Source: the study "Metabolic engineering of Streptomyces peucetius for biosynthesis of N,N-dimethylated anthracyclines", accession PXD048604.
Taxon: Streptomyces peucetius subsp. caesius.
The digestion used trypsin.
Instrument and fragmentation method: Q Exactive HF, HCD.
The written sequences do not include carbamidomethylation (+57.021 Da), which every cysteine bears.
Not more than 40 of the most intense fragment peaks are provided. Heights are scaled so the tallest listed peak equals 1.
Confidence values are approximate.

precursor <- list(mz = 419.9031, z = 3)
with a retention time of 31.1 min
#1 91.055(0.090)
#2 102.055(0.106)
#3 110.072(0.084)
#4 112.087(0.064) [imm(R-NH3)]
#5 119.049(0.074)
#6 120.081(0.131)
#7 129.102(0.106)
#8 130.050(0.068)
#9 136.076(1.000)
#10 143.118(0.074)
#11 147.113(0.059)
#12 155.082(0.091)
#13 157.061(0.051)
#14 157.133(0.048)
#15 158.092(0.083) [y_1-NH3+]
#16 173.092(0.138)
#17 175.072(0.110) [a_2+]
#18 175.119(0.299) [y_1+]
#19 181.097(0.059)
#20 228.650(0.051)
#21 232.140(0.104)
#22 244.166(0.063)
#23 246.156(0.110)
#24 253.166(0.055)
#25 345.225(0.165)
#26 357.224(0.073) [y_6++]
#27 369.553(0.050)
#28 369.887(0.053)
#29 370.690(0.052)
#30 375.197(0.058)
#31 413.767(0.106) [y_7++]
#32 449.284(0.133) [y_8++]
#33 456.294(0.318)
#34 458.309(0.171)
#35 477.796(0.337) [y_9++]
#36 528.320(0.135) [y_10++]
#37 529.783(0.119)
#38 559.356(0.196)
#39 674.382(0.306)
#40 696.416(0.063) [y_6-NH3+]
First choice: DSTGALATIRPR
Match confidence: 99%
Theoretical neutral mass: 1256.6837 Da; Precursor error: +3.0 ppm; Intensity explained: 26%; Bond coverage: 6 of 11; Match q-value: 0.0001; From protein: Pirin family protein (OGH68_33880, A0ABY6IG33); Protein positions: 98-109